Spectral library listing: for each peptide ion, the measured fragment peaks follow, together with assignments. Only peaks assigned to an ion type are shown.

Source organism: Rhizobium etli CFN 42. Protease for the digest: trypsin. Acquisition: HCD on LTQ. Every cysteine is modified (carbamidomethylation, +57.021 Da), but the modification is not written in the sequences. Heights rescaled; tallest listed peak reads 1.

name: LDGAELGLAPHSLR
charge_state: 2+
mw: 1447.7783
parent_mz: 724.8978
mzs: [1220.683, 1092.628, 963.576, 850.493, 793.470, 680.386, 656.329, 609.349, 486.221, 468.210, 458.229, 375.237, 373.137, 357.179, 329.182, 286.141, 258.110, 244.093, 242.151, 229.119, 175.120, 110.072]
intensities: [0.09, 0.25, 0.49, 1.00, 0.22, 0.38, 0.06, 0.52, 0.13, 0.05, 0.06, 0.07, 0.13, 0.17, 0.07, 0.18, 0.10, 0.13, 0.13, 0.08, 0.18, 0.09]
ion: ["y12", "y10", "y9", "y8", "y7", "y6", "b7", "y5", "b5", "b5-18", "a5", "y3", "DGAE internal", "b4", "a4", "b3", "GAE internal", "DGA internal", "GLA internal", "b2", "y1", "imm H"]
How sure: 99%

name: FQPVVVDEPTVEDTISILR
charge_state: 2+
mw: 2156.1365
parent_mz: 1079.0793
mzs: [1882.025, 1685.902, 1586.834, 1568.821, 1487.765, 1469.753, 1372.738, 1354.728, 1243.695, 1225.685, 1146.639, 1045.596, 946.523, 941.515, 914.466, 817.480, 702.453, 670.395, 639.338, 571.327, 543.333, 510.294, 488.321, 472.258, 444.263, 395.267, 373.189, 314.173, 296.198, 288.204, 276.136, 259.109, 199.145, 197.129, 175.120, 169.134, 120.081]
intensities: [0.12, 0.22, 0.43, 0.02, 0.53, 0.03, 0.30, 0.06, 1.00, 0.04, 0.06, 0.04, 0.11, 0.09, 0.02, 0.07, 0.13, 0.03, 0.10, 0.07, 0.02, 0.16, 0.06, 0.07, 0.03, 0.12, 0.04, 0.02, 0.43, 0.03, 0.31, 0.08, 0.03, 0.34, 0.06, 0.21, 0.20]
ion: ["y17", "y15", "y14", "y14-18", "y13", "y13-18", "y12", "y12-18", "y11", "y11-18", "y10", "y9", "y8", "y17(2+)", "b8", "y7", "y6", "b6", "PVVVDE internal", "b5", "a5", "PVVVD internal", "y4", "b4", "a4", "PVVV internal", "b3", "VVD internal", "PVV internal", "y2", "b2", "b2-17", "VV internal", "PV internal", "y1", "PV-28 internal", "imm F"]
How sure: 99%

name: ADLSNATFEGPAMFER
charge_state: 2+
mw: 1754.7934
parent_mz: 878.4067
mzs: [1456.654, 1369.617, 1255.583, 1237.572, 1184.545, 1166.532, 1083.497, 936.429, 807.385, 750.362, 582.275, 572.269, 555.247, 501.236, 451.231, 387.189, 386.208, 369.178, 304.162, 300.157, 273.120, 202.082, 201.124, 187.072, 186.088, 175.120, 120.082]
intensities: [0.16, 0.28, 0.36, 0.09, 1.00, 0.06, 0.88, 0.66, 0.93, 0.29, 0.08, 0.13, 0.05, 0.08, 0.15, 0.06, 0.06, 0.07, 0.05, 0.11, 0.07, 0.06, 0.15, 0.07, 0.05, 0.31, 0.09]
ion: ["y13", "y12", "y11", "y11-18", "y10", "y10-18", "y9", "y8", "y7", "y6", "y4", "b6", "b6-17", "b5", "y3", "b4", "LSNA internal", "b4-18", "y2", "b3", "SNA internal", "SN internal", "LS internal", "b2", "NA internal", "y1", "imm F"]
How sure: 99%

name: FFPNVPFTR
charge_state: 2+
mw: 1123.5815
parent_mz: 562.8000
mzs: [830.457, 733.404, 619.360, 520.291, 415.732, 295.146, 267.151, 175.120, 120.082]
intensities: [1.00, 0.23, 0.17, 0.69, 0.42, 0.10, 0.45, 0.26, 0.86]
ion: ["y7", "y6", "y5", "y4", "y7(2+)", "b2", "a2", "y1", "imm F"]
How sure: 98%

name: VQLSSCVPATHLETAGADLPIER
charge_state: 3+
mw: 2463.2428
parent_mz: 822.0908
mzs: [1690.883, 1522.791, 1421.744, 1284.685, 1171.604, 1119.071, 1110.065, 1062.529, 1053.523, 1042.558, 1019.013, 975.494, 941.509, 895.481, 870.473, 845.945, 836.940, 813.453, 761.898, 742.412, 711.376, 649.336, 627.386, 520.291, 514.301, 497.275, 434.173, 407.206, 341.220, 335.104, 270.146, 242.152, 228.135, 211.109, 200.140, 175.120]
intensities: [0.34, 0.07, 0.15, 0.24, 0.33, 0.53, 0.06, 0.52, 0.07, 0.24, 0.18, 0.11, 0.16, 0.12, 0.28, 0.77, 0.07, 0.04, 0.05, 0.07, 0.09, 0.06, 0.43, 0.07, 0.19, 0.05, 0.05, 0.06, 0.16, 0.06, 0.05, 0.05, 1.00, 0.27, 0.05, 0.21]
ion: ["y16", "y14", "y13", "y12", "y11", "y21(2+)", "y21-18(2+)", "y20(2+)", "y20-18(2+)", "y10", "y19(2+)", "y18(2+)", "y9", "y17(2+)", "y8", "y16(2+)", "y16-18(2+)", "y7", "y14(2+)", "y6", "y13(2+)", "PATHLE internal", "y5", "PATHL internal", "y4", "b5-18", "SSCV internal", "PATH internal", "b3", "SSC internal", "PAT internal", "QL internal", "b2", "b2-17", "a2", "y1"]
How sure: 99%

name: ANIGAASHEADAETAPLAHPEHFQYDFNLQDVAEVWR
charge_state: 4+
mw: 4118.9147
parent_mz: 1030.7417
mzs: [1654.793, 1492.731, 1491.729, 1409.638, 1391.634, 1376.703, 1372.628, 1356.162, 1347.649, 1338.603, 1320.590, 1237.550, 1234.083, 1233.580, 1229.634, 1215.569, 1169.554, 1147.043, 1115.597, 1108.507, 1096.018, 1040.154, 1037.470, 1002.509, 985.484, 964.443, 922.446, 915.422, 914.441, 874.447, 851.406, 822.724, 759.419, 696.316, 669.805, 660.798, 660.350, 619.279, 589.313, 481.242, 460.269, 419.242, 361.200, 186.088, 175.120, 169.062, 120.082, 110.072]
intensities: [0.09, 0.11, 0.10, 0.27, 0.13, 0.21, 0.12, 0.30, 0.13, 0.09, 0.07, 0.18, 0.21, 0.12, 0.33, 0.08, 0.12, 0.12, 0.36, 0.15, 0.13, 0.12, 0.20, 1.00, 0.19, 0.07, 0.07, 0.33, 0.14, 0.97, 0.09, 0.08, 0.49, 0.07, 0.08, 0.15, 0.49, 0.07, 0.20, 0.08, 0.19, 0.07, 0.16, 0.40, 0.14, 0.08, 0.10, 0.11]
ion: ["y13", "y12 isotope", "y12", "b15", "b15-18", "y11", "b26(2+)", "y22(2+)", "y22-17(2+)", "b14", "b14-18", "b13", "b24(2+) isotope", "b24(2+)", "y10", "y19(2+)", "b23(2+)", "y18(2+)", "y9", "b12", "b22(2+)", "b29(3+)", "b11", "y8", "y8-17", "b27(3+)", "b10", "b26(3+)", "b19(2+)", "y7", "b9", "b24(3+)", "y6", "b15-18(2+)", "b14(2+)", "b14-18(2+)", "y5", "b13(2+)", "y4", "b6-17", "y3", "PLAH internal", "y2", "b2", "y1", "b2-17", "imm F", "imm H"]
How sure: 99%